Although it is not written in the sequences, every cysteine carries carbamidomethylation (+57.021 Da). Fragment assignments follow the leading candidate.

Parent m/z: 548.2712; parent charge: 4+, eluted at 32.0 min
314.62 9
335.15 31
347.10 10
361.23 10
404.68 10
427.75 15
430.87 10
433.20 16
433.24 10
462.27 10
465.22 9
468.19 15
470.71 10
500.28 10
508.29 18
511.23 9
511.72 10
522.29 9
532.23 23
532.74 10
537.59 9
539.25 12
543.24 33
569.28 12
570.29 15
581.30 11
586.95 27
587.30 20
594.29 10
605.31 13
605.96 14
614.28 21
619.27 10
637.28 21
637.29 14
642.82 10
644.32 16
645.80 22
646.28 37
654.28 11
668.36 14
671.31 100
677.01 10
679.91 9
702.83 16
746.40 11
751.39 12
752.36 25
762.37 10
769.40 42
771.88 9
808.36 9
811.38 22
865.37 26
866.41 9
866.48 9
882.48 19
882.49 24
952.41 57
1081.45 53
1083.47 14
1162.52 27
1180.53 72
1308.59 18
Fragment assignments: {"y2": 335.15, "y4": 543.24, "y5": 614.28, "y6": 671.31, "y7": 808.36, "y7²⁺": 404.68, "y8²⁺": 433.20, "y9": 952.41, "y10": 1081.45, "y11": 1180.53, "y12": 1308.59, "y16³⁺": 586.95, "y17³⁺": 605.96, "b5": 569.28, "b6": 668.36, "b7": 769.40, "b8": 882.48, "y6-NH3": 654.28, "y10-H2O²⁺": 532.23, "y11-H2O": 1162.52, "y12-H2O²⁺": 645.80, "y12-NH3²⁺": 646.28, "y13-NH3²⁺": 702.83, "b7-H2O": 751.39, "b7-NH3": 752.36, "b8-NH3²⁺": 433.24}
Putative IDs:
1. FNIGHVTIQVESGHGAHACR	99%
Theoretical neutral mass: 2189.0549 Da; Explained intensity: 60%; Bonds covered: 15 of 19; From protein: Cobalt-zinc-cadmium resistance protein czcD (czcD, A0A0H3C394); Location: 315-334; Organism: Caulobacter vibrioides; Residues whose order the peaks leave open: F1-I3, H17-A18, C19-R20

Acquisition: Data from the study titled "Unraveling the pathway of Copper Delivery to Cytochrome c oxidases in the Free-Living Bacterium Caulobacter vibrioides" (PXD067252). Species sampled: Caulobacter vibrioides NA1000. The sample was digested using trypsin. Measurements were performed with timsTOF Pro as the instrument.